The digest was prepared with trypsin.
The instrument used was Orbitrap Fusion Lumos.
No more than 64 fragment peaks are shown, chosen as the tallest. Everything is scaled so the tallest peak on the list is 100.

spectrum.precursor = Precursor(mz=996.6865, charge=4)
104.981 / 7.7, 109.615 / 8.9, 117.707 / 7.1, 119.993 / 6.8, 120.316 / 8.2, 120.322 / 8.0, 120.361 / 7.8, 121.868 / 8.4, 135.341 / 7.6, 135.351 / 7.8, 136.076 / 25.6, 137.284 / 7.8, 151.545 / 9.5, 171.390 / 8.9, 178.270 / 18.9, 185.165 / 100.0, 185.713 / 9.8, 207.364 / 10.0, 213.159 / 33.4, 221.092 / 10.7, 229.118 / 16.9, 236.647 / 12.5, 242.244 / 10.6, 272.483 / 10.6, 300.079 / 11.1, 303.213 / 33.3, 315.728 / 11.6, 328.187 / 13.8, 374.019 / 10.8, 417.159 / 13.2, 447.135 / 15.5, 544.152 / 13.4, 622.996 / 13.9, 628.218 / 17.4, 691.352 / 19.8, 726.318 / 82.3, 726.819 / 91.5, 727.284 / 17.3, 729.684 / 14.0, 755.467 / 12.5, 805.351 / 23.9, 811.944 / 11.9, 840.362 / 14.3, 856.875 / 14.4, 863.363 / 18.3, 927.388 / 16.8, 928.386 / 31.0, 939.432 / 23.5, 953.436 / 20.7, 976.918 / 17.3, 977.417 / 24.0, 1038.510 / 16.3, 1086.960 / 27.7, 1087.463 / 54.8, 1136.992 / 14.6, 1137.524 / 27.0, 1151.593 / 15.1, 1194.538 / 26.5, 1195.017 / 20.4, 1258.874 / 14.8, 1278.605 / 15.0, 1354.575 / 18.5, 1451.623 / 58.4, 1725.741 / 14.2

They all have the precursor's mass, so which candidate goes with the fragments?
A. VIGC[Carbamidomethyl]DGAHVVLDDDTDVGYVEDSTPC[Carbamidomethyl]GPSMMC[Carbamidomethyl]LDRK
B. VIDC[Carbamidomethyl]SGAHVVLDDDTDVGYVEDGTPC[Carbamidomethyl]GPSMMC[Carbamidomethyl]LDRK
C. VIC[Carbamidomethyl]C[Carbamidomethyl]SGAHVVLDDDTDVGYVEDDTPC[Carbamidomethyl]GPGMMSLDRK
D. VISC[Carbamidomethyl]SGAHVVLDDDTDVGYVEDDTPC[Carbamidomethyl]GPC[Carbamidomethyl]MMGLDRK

The answer is B.

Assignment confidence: 99%
Fragment assignments:
immonium Y: 136.076
a2: 185.165
b2: 213.159
internal GY: 221.092
internal ID: 229.118
y2: 303.213
b3: 328.187
internal DDDT: 447.135
y5: 691.352
y12(2+): 726.318
y12(2+) M+1: 726.819
y14(2+): 805.351
b8: 840.362
b16(2+): 856.875
y16(2+): 927.388
b9: 939.432
y7: 953.436
y17(2+): 976.918
y17(2+) M+1: 977.417
b10: 1038.510
y19(2+): 1086.960
y19(2+) M+1: 1087.463
y9: 1137.524
b11: 1151.593
y10: 1194.538
y11: 1354.575
y12: 1451.623